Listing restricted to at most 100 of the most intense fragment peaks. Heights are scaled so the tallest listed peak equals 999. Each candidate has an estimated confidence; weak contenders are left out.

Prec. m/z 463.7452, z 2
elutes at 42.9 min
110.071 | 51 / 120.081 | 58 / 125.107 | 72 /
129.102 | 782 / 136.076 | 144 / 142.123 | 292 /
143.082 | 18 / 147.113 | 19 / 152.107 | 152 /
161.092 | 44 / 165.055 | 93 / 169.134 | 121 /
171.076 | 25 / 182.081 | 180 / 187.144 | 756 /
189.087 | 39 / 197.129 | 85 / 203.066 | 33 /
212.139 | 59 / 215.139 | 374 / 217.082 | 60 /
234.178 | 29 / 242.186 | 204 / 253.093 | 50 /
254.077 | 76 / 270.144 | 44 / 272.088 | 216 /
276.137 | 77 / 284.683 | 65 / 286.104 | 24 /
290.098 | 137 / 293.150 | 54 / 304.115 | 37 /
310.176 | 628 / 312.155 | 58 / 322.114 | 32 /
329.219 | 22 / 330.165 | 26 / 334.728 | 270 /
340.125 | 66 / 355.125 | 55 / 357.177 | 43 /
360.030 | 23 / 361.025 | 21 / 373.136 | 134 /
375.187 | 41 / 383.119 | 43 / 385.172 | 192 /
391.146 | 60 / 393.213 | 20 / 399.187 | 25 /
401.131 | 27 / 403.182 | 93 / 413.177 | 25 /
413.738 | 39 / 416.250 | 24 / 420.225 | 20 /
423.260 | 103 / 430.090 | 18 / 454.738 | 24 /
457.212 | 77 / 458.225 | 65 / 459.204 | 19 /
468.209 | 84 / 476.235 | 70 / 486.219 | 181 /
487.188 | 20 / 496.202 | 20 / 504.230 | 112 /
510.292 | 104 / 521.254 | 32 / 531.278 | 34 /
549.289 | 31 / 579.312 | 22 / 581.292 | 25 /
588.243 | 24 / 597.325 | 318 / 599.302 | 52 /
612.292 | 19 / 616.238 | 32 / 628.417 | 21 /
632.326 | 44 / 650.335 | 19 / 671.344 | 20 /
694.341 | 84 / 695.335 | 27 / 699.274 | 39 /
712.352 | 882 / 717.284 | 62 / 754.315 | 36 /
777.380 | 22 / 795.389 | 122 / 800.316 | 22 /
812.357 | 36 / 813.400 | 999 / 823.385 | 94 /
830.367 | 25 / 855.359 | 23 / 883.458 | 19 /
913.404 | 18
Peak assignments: {"182.08": "y1 +Y", "310.18": "y2 +K", "423.26": "y3 +L", "510.29": "y4 +S", "597.33": "y5 +S", "712.35": "y6 +D", "813.40": "y7 +T", "215.14": "b2 +LT", "330.17": "b3 +D", "504.23": "b5 +SS", "293.15": "y2-NH3", "579.31": "y5-H2O", "694.34": "y6-H2O", "795.39": "y7-H2O", "197.13": "b2-H2O", "312.16": "b3-H2O", "399.19": "b4-H2O", "486.22": "b5-H2O", "599.30": "b6-H2O", "187.14": "a2", "476.24": "a5", "454.74": "parent-H2O++", "189.09": "int TD-CO", "203.07": "int DS", "217.08": "int TD", "242.19": "int LK", "272.09": "int DSS-H2O", "286.10": "int TDS-H2O", "290.10": "int DSS", "304.12": "int TDS", "329.22": "int SLK", "391.15": "int TDSS", "403.18": "int DSSL", "416.25": "int SSLK", "136.08": "immonium Y"}
Peptide call: LTDSSLKY [99%]
Modifications: none | Molecular formula: C41H67N9O15 | Theoretical neutral mass: 925.4757 Da | Mass error: +0.2 ppm | Source protein: TRIO and F-actin-binding protein (TRIOBP, Q9H2D6) | Protein positions: 1814-1821 | Precursor neutral mass: 925.476 Da

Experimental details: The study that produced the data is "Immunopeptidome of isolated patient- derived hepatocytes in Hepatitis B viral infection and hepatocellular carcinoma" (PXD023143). Sample origin: Homo sapiens. Experimental condition: extract: HLA-I bound peptides (immunoprecipitation). Was there a digestion step? No, the peptides were measured without protease treatment. Precursors were fragmented using HCD; instrument: Orbitrap Fusion Lumos.